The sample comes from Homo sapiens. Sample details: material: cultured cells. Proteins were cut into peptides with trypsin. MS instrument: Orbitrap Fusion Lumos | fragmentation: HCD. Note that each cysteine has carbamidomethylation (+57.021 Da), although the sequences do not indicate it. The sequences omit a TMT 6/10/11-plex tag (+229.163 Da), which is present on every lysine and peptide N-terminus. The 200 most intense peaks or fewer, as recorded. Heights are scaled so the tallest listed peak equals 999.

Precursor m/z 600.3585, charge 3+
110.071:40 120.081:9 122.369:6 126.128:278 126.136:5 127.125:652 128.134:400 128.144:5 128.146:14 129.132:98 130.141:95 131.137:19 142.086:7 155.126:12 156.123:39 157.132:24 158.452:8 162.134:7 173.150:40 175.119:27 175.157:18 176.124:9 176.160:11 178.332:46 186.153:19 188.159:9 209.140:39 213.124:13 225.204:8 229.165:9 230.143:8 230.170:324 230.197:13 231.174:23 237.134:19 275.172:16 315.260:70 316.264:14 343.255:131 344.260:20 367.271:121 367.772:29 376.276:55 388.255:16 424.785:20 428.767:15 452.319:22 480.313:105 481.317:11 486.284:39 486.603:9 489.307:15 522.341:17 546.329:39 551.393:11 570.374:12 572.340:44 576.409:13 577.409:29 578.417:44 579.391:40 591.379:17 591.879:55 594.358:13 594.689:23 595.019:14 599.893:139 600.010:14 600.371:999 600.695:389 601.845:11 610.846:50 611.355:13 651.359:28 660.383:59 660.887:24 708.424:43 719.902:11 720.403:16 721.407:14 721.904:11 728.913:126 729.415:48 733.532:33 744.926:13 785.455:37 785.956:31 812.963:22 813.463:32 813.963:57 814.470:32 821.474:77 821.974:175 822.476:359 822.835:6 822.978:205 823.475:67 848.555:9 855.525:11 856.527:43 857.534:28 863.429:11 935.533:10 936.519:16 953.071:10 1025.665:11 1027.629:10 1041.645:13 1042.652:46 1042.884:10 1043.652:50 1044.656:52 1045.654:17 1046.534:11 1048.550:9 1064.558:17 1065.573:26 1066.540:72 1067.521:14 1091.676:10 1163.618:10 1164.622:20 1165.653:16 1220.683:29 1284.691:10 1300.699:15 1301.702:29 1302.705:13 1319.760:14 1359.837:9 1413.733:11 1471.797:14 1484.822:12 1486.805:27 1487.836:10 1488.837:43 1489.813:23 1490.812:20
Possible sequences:
1) LHVENEDKK: almost certain
Chemical formula: C71[13C]12H138N17[15N]3O23
Error: -1.1 ppm
Precursor neutral mass: 1798.054 Da
Ions assigned:
110.071 immonium H
126.128 reporter
126.136 reporter
127.125 reporter
128.134 reporter
129.132 reporter
130.141 reporter
131.137 reporter
209.140 HV-28 internal
230.170 cleaved tag
231.174 cleaved tag+i
237.134 HV internal
315.260 a1
316.264 a1+i
343.255 b1
344.260 b1+i
367.271 y2^2
367.772 y2^2+i
376.276 y1
424.785 y3^2
452.319 a2
480.313 b2
481.317 b2+i
489.307 y4^2
546.329 y5^2
551.393 a3
594.358 prec-18^3
594.689 prec-17^3
595.019 prec-17^3+i
610.846 y6^2
660.383 y7^2
660.887 y7^2+i
708.424 b4
719.902 y8-18^2
720.403 y8-17^2
728.913 y8^2
729.415 y8^2+i
733.532 y2
822.476 b5
823.475 b5+i
848.555 y3
1066.540 b7
1220.683 y6
1319.760 y7